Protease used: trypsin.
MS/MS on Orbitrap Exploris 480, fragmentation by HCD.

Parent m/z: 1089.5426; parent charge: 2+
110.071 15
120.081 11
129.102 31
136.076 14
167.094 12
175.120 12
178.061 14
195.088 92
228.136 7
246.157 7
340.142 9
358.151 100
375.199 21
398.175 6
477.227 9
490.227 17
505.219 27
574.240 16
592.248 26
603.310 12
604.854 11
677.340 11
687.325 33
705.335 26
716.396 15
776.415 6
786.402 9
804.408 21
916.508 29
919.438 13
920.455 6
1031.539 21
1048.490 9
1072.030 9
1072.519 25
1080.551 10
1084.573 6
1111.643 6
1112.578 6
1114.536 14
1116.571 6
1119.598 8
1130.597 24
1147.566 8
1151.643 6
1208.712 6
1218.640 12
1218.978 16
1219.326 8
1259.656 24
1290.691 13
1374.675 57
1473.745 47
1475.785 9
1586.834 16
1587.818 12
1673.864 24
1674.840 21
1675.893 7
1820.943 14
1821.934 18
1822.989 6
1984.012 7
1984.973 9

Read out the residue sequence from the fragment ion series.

In neutral form, the 2+ precursor at m/z 1089.5426 has a mass of 2177.071 Da.

y series, read from the C-terminus, starting from water plus a proton (19.018):
y1 175.120: +156.102 = R
y2 246.157: +71.037 = A
y3 375.199: +129.042 = E
y4 490.227: +115.028 = D
y5 603.310: +113.083 = L/I
y6 716.396: +113.086 = L/I
y8 916.508: +200.112 = a mass that would fit L/I + S, or T + V
y9 1031.539: +115.031 = D
y10 1130.597: +99.058 = V
y11 1259.656: +129.059 = E
y12 1374.675: +115.019 = D
y13 1473.745: +99.070 = V
y14 1586.834: +113.089 = L/I
y15 1673.864: +87.030 = S
y16 1820.943: +147.079 = F
y17 1984.012: +163.069 = Y
End of the y ladder to MH+: 194.07 = a mass that would fit G + H

b series, N-terminal end first, starting from the mass of a proton (1.007):
b2 195.088: +194.081 = a mass that would fit G + H
b3 358.151: +163.063 = Y
b4 505.219: +147.068 = F
b5 592.248: +87.029 = S
b6 705.335: +113.087 = L/I
b7 804.408: +99.073 = V
b8 919.438: +115.030 = D

Sequence with mass gaps: [gap 194.081]YFSLVDEVD[gap 200.112]LLDEAR. L is written for L/I.

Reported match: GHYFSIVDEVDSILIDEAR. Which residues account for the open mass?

The gap of 194.081 is GH, calculated 194.080.
The gap of 200.112 is SI, calculated 200.116.
Peptide mass: 2177.064 Da (calculated).

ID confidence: 99%
What each peak is:
110.07	imm(H)
120.08	imm(F)
136.08	imm(Y)
167.09	a2
175.12	y1
195.09	b2
246.16	y2
340.14	b3-H2O
358.15	b3
375.20	y3
398.18	internal-YFS
477.23	a4
490.23	y4
505.22	b4
574.24	b5-H2O
592.25	b5
603.31	y5
677.34	a6
687.33	b6-H2O
705.34	b6
716.40	y6
776.42	a7
786.40	b7-H2O
804.41	b7
916.51	y8
919.44	b8
1031.54	y9
1080.55	precursor-H2O^2
1130.60	y10
1259.66	y11
1374.68	y12
1473.75	y13
1586.83	y14
1673.86	y15
1820.94	y16
1821.93	y16 isotope
1984.01	y17